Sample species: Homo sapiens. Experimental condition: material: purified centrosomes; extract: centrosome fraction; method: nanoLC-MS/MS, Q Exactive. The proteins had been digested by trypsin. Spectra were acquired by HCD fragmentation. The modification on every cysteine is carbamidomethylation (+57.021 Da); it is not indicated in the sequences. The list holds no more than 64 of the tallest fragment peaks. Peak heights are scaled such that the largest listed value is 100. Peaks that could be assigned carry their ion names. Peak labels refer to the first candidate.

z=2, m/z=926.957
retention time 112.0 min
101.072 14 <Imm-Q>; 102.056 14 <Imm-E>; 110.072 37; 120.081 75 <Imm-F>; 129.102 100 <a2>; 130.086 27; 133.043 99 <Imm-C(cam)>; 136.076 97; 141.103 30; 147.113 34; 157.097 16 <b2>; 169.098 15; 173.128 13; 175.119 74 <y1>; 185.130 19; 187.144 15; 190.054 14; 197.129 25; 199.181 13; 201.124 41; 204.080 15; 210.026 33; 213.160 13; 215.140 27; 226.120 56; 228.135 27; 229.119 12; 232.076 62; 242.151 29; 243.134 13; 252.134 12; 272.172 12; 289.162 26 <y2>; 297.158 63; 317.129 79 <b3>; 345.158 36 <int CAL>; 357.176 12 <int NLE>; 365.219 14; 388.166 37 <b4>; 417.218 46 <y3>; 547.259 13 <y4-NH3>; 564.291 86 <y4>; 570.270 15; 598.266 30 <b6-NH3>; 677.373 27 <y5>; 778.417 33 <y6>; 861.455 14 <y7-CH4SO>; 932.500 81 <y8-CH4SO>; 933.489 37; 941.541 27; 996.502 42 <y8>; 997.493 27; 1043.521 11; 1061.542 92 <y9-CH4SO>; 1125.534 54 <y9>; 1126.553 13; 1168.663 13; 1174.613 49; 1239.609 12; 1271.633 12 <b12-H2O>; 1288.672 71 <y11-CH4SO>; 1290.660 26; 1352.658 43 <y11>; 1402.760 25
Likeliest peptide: GVCALNLEAM(ox)TIFQNR 99%
Share of listed intensity explained: 54%
Bonds covered: 12 of 15
From protein: Centrosomal protein POC5 (POC5, Q8NA72)
Position in protein: 358-373
Neutral mass: 1851.899 Da
Residues the ladder does not order: G1-V2, N6-L7, A9-M10